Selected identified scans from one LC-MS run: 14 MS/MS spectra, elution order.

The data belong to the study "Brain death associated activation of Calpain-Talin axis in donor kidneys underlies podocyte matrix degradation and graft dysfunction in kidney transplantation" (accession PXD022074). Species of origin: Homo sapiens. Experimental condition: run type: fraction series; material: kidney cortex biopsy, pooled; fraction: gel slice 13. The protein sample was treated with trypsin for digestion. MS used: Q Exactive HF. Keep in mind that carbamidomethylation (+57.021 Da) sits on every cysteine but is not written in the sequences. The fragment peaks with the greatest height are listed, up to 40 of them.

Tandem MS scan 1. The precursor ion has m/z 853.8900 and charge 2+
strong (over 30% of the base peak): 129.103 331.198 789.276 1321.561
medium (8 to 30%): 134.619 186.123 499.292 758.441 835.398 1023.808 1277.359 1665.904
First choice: GKAESSEDETSSPAPSK
Confidence in the match: probable
Lower-ranked matches: none
Annotated peaks: y1-H2O at 129.103; b2 at 186.123; y3 at 331.198; y5 at 499.292; y13 at 1321.561

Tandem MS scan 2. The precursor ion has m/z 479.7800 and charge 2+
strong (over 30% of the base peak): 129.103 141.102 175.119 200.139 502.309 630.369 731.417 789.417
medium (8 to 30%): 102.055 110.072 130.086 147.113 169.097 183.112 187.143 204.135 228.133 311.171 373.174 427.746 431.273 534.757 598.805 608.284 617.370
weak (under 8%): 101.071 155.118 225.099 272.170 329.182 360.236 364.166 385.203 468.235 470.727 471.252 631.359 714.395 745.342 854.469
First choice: NLTQAAGKR
Confidence in the match: probable
Lower-ranked matches: none
Annotated peaks: immonium Q at 101.071; y1 at 175.119; a2 at 200.139; b2 at 228.133; b3-H2O at 311.171; b3 at 329.182; y3 at 360.236; y4 at 431.273; y5 at 502.309; y6 at 630.369; y7-NH3 at 714.395; y7 at 731.417

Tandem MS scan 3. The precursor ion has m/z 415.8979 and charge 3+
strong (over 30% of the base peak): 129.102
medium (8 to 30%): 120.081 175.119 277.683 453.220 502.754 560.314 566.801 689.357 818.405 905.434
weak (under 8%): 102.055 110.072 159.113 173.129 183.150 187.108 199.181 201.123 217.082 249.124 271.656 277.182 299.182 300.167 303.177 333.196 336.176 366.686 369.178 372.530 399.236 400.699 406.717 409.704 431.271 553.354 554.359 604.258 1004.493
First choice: LKVSEEEKQR
Confidence in the match: secure
Lower-ranked matches: none
Annotated peaks: immonium E at 102.055; int(VS-CO) at 159.113; y1 at 175.119; int(VS) at 187.108; int(SE) at 217.082; y4-H2O^2 at 271.656; y2 at 303.177; y5-H2O^2 at 336.176; y6-H2O^2 at 400.699; y6^2 at 409.704; y3 at 431.271; y7^2 at 453.220; y8^2 at 502.754; y4 at 560.314; y9^2 at 566.801; y5 at 689.357; y6 at 818.405; y7 at 905.434; y8 at 1004.493

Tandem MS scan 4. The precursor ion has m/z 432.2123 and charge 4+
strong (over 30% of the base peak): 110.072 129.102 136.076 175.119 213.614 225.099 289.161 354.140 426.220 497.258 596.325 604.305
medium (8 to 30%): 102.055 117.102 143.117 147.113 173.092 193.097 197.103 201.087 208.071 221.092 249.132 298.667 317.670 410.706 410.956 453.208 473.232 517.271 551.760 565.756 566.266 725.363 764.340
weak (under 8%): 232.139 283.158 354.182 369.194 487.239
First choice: SHEVKAEGYEVAHGGR
Confidence in the match: secure
Lower-ranked matches: none
Annotated peaks: immonium E at 102.055; immonium H at 110.072; immonium Y at 136.076; int(AE-CO) at 173.092; y1 at 175.119; int(GY-CO) at 193.097; a2 at 197.103; int(AE) at 201.087; y4^2 at 213.614; int(GY) at 221.092; b2 at 225.099; y2 at 232.139; y5^2 at 249.132; y3 at 289.161; y6^2 at 298.667; b6-H2O^2 at 317.670; b3 at 354.140; y7-H2O^2 at 354.182; b8-H2O^2 at 410.706; y4 at 426.220; b4 at 453.208; y9^2 at 473.232; y5 at 497.258; b10^2 at 565.756; y6 at 596.325; y7 at 725.363

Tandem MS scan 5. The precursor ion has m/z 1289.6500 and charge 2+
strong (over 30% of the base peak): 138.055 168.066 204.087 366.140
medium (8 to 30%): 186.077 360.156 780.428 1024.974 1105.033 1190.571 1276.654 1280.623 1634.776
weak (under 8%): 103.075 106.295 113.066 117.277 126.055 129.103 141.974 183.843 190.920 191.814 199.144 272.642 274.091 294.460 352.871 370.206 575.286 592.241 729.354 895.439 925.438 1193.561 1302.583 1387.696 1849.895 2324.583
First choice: VVGNPFDSKTEQGPQVDETQFKK
Confidence in the match: probable
Lower-ranked matches: none
Annotated peaks: y1-H2O at 129.103; b2 at 199.144; int(PFD) at 360.156; b4 at 370.206; b7 at 729.354; y6 at 780.428; y7 at 895.439; y19^2 at 1105.033; y21^2 at 1190.571; y11 at 1276.654; parent-H2O^2 at 1280.623; y12-NH3 at 1387.696; y14 at 1634.776; y16 at 1849.895

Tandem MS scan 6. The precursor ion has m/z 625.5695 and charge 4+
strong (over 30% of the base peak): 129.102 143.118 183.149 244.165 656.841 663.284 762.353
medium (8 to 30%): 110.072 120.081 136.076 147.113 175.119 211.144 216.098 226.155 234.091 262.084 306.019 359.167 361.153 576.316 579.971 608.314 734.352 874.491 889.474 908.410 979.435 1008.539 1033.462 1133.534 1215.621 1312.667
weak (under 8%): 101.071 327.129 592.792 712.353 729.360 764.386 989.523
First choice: GGEHGPQVPLSQPPEDELDRLTK
Confidence in the match: probable
Lower-ranked matches: none
Annotated peaks: immonium Q at 101.071; immonium H at 110.072; y1-H2O at 129.102; y1 at 147.113; a3 at 216.098; y15^3 at 579.971; y10^2 at 608.314; y11^2 at 656.841; b7 at 663.284; y12-NH3^2 at 712.353; a8 at 734.352; b8 at 762.353; y13^2 at 764.386; y7 at 874.491; y8 at 989.523; y10 at 1215.621; y11 at 1312.667

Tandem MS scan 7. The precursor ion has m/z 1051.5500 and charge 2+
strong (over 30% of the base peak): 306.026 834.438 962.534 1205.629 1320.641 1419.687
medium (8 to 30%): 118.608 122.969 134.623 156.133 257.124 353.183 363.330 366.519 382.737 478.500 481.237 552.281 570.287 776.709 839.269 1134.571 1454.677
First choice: EIQQALVDAGDKPATFVGSR
Confidence in the match: probable
Lower-ranked matches: none
Annotated peaks: int(QQ) at 257.124; b3-H2O at 353.183; b4-H2O at 481.237; b5-H2O at 552.281; b5 at 570.287; y8 at 834.438; y9 at 962.534; y11 at 1134.571; y12 at 1205.629; y13 at 1320.641; b14-NH3 at 1419.687

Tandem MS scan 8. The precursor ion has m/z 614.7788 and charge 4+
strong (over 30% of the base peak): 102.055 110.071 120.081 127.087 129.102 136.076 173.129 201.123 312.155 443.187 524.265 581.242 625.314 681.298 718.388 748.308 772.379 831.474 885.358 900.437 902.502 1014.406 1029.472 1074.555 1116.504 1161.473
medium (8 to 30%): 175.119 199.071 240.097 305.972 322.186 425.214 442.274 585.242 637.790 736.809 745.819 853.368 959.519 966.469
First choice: VGM(+15.99)KEYELESLFEHYCYSR
Confidence in the match: secure
Lower-ranked matches: none
Annotated peaks: immonium E at 102.055; immonium H at 110.071; immonium F at 120.081; a2 at 129.102; immonium Y at 136.076; int(SL-CO) at 173.129; y1 at 175.119; int(SL) at 201.123; y3 at 425.214; y6^2 at 443.187; y8^2 at 581.242; y4 at 585.242; y9^2 at 637.790; y10^2 at 681.298; y11-H2O^2 at 736.809; y11^2 at 745.819; y5 at 748.308; b7 at 853.368; y6 at 885.358; b8 at 966.469; y7 at 1014.406; y8 at 1161.473

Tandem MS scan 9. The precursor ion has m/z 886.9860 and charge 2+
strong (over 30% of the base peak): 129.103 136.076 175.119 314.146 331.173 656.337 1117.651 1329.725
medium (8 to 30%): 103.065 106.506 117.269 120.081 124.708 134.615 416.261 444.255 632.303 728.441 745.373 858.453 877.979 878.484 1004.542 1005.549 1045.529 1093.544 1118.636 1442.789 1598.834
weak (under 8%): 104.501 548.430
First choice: SSRLPDIFEAQIAGLR
Confidence in the match: probable
Lower-ranked matches: none
Annotated peaks: immonium F at 120.081; y1 at 175.119; b3-NH3 at 314.146; b3 at 331.173; y4 at 416.261; b4 at 444.255; b6 at 656.337; y7 at 728.441; parent-H2O^2 at 877.979; parent-NH3^2 at 878.484; y9 at 1004.542; b9 at 1045.529; y10 at 1117.651; y12 at 1329.725; y13 at 1442.789; b15 at 1598.834

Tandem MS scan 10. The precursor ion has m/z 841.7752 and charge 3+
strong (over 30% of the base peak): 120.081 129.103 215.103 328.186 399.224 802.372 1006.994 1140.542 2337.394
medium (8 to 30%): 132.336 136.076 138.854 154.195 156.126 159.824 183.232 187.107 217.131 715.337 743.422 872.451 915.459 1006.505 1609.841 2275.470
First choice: DVLALPIFKQEEPQLSPENEAR
Confidence in the match: probable
Lower-ranked matches: none
Annotated peaks: immonium F at 120.081; a2 at 187.107; b2 at 215.103; b3 at 328.186; b4 at 399.224; y6 at 715.337; y7 at 802.372; y8 at 915.459; y17^2 at 1006.505; y10 at 1140.542

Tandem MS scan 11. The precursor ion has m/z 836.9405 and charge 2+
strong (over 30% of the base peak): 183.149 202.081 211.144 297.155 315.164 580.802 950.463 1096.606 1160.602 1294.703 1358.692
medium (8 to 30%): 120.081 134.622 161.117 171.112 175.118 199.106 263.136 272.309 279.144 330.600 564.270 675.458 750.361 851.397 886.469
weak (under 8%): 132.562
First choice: NSLPTPIVTWLM(+15.99)ER
Confidence in the match: secure
Lower-ranked matches: none
Annotated peaks: int(PT-CO) at 171.112; y1 at 175.118; int(LP-CO) at 183.149; int(PT) at 199.106; b2 at 202.081; int(LP) at 211.144; b3-H2O at 297.155; b3 at 315.164; y4 at 564.270; y9^2 at 580.802; y5 at 750.361; y6 at 851.397; y7-CH4SO at 886.469; y7 at 950.463; y9-CH4SO at 1096.606; y9 at 1160.602; y11-CH4SO at 1294.703; y11 at 1358.692

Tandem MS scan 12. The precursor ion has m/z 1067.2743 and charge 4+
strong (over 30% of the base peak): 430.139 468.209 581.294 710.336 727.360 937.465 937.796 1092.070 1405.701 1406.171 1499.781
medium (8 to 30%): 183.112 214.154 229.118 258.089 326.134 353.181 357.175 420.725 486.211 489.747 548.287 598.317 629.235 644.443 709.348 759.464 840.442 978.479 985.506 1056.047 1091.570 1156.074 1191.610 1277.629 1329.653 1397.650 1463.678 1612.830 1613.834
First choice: QIQDLELSSVEVDPCGDAQAAAEGAVLGLYEYDDLKQKK
Confidence in the match: probable
Lower-ranked matches: none
Annotated peaks: a2 at 214.154; int(DL) at 229.118; int(PC) at 258.089; b3-NH3 at 353.181; int(IQD) at 357.175; int(DPCG) at 430.139; b4-NH3 at 468.209; b5-NH3 at 581.294; b5 at 598.317; int(PCGDAQ) at 629.235; y5 at 644.443; b6-H2O at 709.348; b6-NH3 at 710.336; b6 at 727.360; y6 at 759.464; b7 at 840.442; y26^3 at 937.465; y26^3 iso1 at 937.796; y19^2 at 1056.047; y20^2 at 1091.570; y20^2 iso1 at 1092.070; y10 at 1329.653; y26^2 at 1405.701; y12 at 1499.781; y13 at 1612.830; y13 iso1 at 1613.834

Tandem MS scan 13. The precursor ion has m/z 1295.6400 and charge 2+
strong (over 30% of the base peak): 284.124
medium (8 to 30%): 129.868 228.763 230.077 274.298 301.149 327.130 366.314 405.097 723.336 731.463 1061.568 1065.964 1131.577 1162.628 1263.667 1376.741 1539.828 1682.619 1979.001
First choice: DGGVPADPDNIYLTTGASDGISTILK
Confidence in the match: probable
Lower-ranked matches: none
Annotated peaks: b3 at 230.077; int(PAD) at 284.124; int(PDN) at 327.130; y7 at 731.463; y11 at 1061.568; y22^2 at 1131.577; y12 at 1162.628; y13 at 1263.667; y14 at 1376.741; y15 at 1539.828; y19 at 1979.001

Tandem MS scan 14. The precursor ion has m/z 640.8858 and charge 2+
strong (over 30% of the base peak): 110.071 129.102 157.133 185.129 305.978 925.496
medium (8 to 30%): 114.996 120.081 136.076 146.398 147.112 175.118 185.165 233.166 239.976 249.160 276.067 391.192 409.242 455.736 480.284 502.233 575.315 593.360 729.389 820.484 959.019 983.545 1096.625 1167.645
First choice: LALYNLLAYVK
Confidence in the match: secure
Lower-ranked matches: none
Annotated peaks: y1-H2O at 129.102; immonium Y at 136.076; y1 at 147.112; a2 at 157.133; b2 at 185.129; y3 at 409.242; y4 at 480.284; b5 at 575.315; y5 at 593.360; y7 at 820.484; y8 at 983.545; y9 at 1096.625